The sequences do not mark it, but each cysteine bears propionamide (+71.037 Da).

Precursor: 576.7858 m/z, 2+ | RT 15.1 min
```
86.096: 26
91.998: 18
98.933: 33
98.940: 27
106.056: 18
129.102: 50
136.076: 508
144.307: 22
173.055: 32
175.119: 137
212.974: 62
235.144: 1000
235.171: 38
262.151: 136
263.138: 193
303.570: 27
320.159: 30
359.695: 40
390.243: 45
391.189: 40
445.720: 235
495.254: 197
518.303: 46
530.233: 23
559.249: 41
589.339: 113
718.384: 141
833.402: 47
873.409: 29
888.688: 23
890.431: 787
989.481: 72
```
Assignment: YVGDEAQSKR
P(correct): 99%
Other possibilities: none
PTMs: none
Formula: C48H77N15O18
Calculated mass: 1151.5571 Da
Intensity explained: 85%
Cleavages seen: 8 of 9
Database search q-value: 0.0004
Peptide ends: one end was not made by the enzyme
Assignments: 235.14 is a2, 890.43 is y8, 136.08 is Y immonium, 445.72 is y8^2, 495.25 is y9^2, 263.14 is b2, 718.38 is y6, 175.12 is y1, 589.34 is y5, 833.40 is y7, 518.30 is y4, 390.24 is y3, 359.70 is y6^2, 173.06 is int. GD, 320.16 is b3, 873.41 is y8-17

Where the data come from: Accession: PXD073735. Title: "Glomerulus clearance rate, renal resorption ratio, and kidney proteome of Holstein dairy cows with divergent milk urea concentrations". Species sampled: Bos taurus. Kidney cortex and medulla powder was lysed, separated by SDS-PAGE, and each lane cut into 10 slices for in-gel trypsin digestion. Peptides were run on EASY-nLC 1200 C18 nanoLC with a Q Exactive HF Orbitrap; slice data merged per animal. The sample: strain: German Holstein; material: kidney cortex and medulla; medium: total mixed ration, 15% crude protein. The enzyme used for digestion was trypsin. Instrument for these spectra: Q Exactive HF.